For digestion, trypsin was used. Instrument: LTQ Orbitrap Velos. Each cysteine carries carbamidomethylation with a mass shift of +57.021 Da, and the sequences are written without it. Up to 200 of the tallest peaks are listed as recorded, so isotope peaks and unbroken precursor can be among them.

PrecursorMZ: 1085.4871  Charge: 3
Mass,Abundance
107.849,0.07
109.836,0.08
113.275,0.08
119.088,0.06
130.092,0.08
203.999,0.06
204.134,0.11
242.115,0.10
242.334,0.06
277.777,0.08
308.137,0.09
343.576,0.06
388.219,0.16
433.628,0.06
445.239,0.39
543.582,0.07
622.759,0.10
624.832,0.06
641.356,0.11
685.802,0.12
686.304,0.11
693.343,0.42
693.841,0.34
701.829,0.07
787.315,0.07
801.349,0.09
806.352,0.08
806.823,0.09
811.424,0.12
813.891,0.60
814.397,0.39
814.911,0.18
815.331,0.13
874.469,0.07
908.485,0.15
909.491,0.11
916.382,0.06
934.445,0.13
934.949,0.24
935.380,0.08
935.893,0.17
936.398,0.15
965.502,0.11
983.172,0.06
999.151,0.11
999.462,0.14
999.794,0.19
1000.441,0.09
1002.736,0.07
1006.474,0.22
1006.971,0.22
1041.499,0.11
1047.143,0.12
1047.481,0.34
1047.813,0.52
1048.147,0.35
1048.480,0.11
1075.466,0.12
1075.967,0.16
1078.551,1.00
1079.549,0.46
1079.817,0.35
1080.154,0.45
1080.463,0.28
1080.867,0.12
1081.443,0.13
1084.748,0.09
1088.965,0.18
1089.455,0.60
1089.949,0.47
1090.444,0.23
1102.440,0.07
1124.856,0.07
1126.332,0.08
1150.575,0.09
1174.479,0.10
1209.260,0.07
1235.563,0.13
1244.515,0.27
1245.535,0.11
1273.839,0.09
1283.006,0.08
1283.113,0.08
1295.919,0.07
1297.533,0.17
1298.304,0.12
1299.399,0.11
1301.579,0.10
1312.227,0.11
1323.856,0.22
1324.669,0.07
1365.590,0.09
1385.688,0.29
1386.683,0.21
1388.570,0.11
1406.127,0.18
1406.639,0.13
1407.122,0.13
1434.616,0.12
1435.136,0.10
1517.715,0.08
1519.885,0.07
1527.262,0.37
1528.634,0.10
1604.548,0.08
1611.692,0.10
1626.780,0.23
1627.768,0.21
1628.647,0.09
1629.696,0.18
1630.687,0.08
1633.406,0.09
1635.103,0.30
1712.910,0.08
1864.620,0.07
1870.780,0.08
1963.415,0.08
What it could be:
* DGSP[Oxidation]GGKGDRGENGSP[Oxidation]GAP[Oxidation]GAP[Oxidation]GHP[Oxidation]GPP[Oxidation]GPVGPSGK (prob. 0.30)
Labelled peaks:
ion	m/z
y2	204.134
y4	388.219
y5	445.239
y7	641.356
y9	811.424
y10	908.485
y11	965.502
y12	1078.551
y15	1385.688
y15++	693.343
y18	1626.780
y18++	813.891
y21++	934.445
y23++	1006.474
y35+++	1047.143
b7++	308.137
b9	787.315
b11	1000.441
b24++	1088.965
b24-NH3++	1080.463
p-NH3+++	1079.817
y15++ iso1	693.841
y18++ iso1	814.397
y10 iso1	909.491
y21++ iso1	934.949
y23++ iso1	1006.971
y35+++ iso1	1047.481
y35+++ iso2	1047.813
y35+++ iso3	1048.147
y12 iso1	1079.549
p-NH3+++ iso1	1080.154
y15 iso1	1386.683